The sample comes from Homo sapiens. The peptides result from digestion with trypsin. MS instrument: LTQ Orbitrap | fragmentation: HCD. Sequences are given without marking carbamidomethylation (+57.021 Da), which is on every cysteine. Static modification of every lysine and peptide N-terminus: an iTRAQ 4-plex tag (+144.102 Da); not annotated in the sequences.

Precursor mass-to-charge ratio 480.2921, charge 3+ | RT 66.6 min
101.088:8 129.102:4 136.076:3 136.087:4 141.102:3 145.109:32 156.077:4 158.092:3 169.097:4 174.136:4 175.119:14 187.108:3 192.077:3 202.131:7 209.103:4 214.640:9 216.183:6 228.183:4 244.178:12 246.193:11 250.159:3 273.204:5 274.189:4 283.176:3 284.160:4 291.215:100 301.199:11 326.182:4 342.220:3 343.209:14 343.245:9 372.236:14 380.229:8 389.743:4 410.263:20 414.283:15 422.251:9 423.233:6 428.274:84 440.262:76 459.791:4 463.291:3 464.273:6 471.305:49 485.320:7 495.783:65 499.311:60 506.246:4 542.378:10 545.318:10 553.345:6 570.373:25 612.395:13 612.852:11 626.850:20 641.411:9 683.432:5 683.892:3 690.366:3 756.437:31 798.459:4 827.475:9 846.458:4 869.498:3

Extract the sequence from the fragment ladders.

The precursor has m/z 480.2921 and charge 3+, which gives a neutral mass of 1437.854 Da.

Take water plus a proton (19.018) as the start and read the y series from the C-terminus:
y1 291.215: +272.197 = K(+144.10)
y2 428.274: +137.059 = H
y3 499.311: +71.037 = A
y4 612.395: +113.084 = L/I
y5 683.432: +71.037 = A
y6 798.459: +115.027 = maybe D
y7 869.498: +71.039 = A
Between the last y ion and the whole peptide (MH+): 569.36 = a gap of unknown composition

Reading from the N-terminal end, the b series starts at a proton (1.007):
b1 244.178: +243.171 = V with the terminal +144.10
b2 343.245: +99.067 = V
b3 414.283: +71.038 = A
b4 471.305: +57.022 = G
b5 570.373: +99.068 = V
b6 641.411: +71.038 = A
b7 756.437: +115.026 = maybe D
b8 827.475: +71.038 = A

What the steps support is VVAGVA{115.026}ALAHK; they leave the rest open. L is written for L/I.

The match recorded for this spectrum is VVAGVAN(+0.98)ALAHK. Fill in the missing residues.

115.026 = N(+0.98) (calculated 115.027)
Calculated mass 1437.855 Da; observed 1437.854 Da.

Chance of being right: 99%
Annotation: whole tag 145.109; internal AH 209.103; y2(2+) 214.640; a1 216.183; b1 244.178; y3(2+) 250.159; y1-H2O 273.204; y1-NH3 274.189; y1 291.215; y5(2+) 342.220; b2 343.245; y2-H2O 410.263; b3 414.283; y2 428.274; b4 471.305; y3 499.311; a5 542.378; b5 570.373; y4 612.395; b6 641.411; y5 683.432; b7 756.437; y6 798.459; b8 827.475; y7 869.498